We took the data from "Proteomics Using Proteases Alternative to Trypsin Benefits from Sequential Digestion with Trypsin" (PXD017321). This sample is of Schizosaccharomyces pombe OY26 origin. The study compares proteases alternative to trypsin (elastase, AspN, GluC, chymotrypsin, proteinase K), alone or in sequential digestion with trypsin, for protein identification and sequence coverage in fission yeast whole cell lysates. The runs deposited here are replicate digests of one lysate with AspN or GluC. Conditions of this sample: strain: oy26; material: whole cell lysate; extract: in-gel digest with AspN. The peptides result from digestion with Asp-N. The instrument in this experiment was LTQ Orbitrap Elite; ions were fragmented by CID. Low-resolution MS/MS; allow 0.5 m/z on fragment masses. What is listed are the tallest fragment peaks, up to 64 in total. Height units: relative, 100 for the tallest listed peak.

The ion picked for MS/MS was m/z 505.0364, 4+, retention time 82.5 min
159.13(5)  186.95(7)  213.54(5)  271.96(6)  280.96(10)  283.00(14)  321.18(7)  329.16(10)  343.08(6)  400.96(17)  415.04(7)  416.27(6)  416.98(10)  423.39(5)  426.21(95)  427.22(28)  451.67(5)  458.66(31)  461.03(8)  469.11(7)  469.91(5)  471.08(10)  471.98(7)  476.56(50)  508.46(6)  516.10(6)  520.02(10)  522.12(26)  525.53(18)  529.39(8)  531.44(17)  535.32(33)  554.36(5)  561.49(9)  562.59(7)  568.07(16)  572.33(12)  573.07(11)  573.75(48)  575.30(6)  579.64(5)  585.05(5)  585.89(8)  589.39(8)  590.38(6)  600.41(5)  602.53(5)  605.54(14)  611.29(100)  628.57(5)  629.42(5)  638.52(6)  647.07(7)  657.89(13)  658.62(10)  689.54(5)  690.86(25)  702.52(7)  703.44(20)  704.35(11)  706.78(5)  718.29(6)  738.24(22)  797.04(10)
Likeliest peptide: DAIDKAFLKALKNYPGPR 0.99
Modified residues: none
Elemental formula: C93H149N25O25
Theoretical neutral mass: 2016.1156 Da
Precursor error: +0.4 ppm
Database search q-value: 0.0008
Neutral mass: 2016.116 Da
Peak annotations: a2 (159.13), b2 (186.95), y3 (329.16), b4 (415.04), y4 (426.21), y4 isotope (427.22), y9++ (508.46), b14+++ (531.44), y14+++ (535.32), y10++ or y5-NH3 (572.33), y15+++ (573.75), y5 (589.39), y16+++ (611.29), b12++ (657.89), y12++ (702.52), y6 (703.44), y6 isotope (704.35), y13++ (738.24)